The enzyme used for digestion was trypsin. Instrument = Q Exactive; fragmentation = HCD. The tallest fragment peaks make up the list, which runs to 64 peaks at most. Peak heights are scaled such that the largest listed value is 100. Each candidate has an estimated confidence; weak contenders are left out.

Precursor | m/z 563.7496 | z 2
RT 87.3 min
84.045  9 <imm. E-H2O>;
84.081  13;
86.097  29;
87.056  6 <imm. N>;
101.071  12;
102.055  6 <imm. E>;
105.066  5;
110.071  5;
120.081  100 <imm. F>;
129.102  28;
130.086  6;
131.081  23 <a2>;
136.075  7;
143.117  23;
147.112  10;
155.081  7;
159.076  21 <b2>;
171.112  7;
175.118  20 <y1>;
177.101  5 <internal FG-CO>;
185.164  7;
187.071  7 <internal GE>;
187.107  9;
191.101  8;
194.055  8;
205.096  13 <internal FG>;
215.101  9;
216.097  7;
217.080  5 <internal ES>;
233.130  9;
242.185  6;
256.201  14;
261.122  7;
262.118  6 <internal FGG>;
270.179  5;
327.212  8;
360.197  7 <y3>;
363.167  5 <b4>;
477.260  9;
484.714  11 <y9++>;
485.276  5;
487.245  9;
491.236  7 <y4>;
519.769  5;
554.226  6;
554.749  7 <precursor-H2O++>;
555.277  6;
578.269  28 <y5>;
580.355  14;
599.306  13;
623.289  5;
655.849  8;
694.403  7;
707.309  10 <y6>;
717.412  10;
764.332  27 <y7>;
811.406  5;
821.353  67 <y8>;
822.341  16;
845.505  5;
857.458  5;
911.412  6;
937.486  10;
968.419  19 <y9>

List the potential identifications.
SAFGGESMANR
Conf.: 0.99